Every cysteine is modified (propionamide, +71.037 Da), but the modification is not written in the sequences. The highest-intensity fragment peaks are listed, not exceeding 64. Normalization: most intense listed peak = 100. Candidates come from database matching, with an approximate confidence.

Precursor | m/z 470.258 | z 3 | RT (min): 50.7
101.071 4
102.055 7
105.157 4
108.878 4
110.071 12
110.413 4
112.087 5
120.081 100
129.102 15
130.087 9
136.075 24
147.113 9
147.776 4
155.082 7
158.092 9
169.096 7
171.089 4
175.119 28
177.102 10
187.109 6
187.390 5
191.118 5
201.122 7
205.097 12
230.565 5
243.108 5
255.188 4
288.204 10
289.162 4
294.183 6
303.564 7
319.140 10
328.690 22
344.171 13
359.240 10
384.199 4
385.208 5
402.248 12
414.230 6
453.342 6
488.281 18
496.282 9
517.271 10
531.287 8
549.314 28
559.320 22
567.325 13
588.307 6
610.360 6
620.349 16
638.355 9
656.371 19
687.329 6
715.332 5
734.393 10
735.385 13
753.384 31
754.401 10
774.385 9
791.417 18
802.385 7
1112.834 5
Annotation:
175.119 → y1 +R
288.204 → y2 +L
359.240 → y3 +A
488.281 → y4 +E
559.320 → y5 +A
656.371 → y6 +P
328.690 → y6(2+)
496.282 → b4
567.325 → b5 +A
638.355 → b6 +A
753.384 → b7 +D
158.092 → y1-NH3
549.314 → b5-H2O
620.349 → b6-H2O
735.385 → b7-H2O
385.208 → int ELAA
102.055 → Imm-E
112.087 → Imm-R-NH3
Match: RPELAADPAEALR (99%)
Mods: none
Calculated monoisotopic mass: 1407.7470 Da
Backbone bonds with an ion: 9 of 12
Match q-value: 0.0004
From protein: Protein phosphatase 1F (PPM1F, E1BF95)
Protein's organism: Bos taurus
Residues the ladder does not order: R1-L4
Looks chimeric with: FGNAFLNR [z=2] - b2 205.097, y2 289.162, b3 319.140, y3 402.248, y6 734.393, y7 791.417

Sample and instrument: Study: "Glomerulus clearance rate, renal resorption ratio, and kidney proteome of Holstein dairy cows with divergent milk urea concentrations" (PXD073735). Origin (species): Bos taurus. Recorded for this sample: strain: German Holstein; material: kidney cortex and medulla; medium: total mixed ration, 15% crude protein. Digestion enzyme: trypsin. Spectrometer: Q Exactive HF.